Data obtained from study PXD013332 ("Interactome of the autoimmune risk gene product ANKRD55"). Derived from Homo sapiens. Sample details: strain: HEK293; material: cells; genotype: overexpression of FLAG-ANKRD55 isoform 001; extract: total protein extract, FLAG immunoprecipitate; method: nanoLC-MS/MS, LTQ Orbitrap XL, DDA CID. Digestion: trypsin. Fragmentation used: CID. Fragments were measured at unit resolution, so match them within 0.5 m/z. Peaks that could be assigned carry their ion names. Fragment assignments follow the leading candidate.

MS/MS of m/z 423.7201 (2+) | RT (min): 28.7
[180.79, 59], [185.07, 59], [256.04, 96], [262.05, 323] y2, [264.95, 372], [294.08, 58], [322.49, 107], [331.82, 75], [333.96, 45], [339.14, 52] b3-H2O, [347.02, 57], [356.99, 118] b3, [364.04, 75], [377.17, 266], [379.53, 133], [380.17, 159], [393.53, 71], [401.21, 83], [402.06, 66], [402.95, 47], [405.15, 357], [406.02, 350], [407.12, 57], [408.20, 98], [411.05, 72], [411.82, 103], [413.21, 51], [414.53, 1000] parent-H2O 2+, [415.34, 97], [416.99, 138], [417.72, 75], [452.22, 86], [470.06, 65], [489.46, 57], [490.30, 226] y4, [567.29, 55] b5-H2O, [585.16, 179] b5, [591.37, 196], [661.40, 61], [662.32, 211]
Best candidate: EVQEVSR, 0.25; else anything else, 0.75
Measured neutral mass: 845.426 Da